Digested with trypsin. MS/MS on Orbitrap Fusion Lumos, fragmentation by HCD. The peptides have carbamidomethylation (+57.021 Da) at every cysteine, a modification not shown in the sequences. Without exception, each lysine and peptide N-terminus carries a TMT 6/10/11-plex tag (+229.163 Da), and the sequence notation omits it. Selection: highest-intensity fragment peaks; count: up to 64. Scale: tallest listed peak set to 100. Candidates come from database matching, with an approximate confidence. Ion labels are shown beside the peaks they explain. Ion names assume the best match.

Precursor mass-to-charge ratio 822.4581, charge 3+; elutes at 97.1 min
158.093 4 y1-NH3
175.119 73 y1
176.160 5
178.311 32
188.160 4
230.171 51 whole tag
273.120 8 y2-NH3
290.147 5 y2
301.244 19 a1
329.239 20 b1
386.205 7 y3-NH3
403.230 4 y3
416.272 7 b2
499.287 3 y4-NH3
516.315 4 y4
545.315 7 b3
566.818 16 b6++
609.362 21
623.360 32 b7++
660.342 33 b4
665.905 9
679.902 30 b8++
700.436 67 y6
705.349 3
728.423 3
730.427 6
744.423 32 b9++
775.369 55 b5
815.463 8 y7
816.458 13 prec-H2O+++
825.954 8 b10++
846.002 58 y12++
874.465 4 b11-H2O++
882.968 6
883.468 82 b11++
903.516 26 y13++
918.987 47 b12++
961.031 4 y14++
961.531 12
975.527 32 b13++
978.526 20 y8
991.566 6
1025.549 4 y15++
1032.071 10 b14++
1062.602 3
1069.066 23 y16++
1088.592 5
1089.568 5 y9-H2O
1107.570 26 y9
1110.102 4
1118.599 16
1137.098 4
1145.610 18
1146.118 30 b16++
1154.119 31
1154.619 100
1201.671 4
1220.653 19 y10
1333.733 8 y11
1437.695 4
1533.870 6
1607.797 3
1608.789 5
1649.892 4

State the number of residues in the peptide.
Residue count: 17.

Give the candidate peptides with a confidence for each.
{"VSEDDKLIEYDALLLDR": 0.99}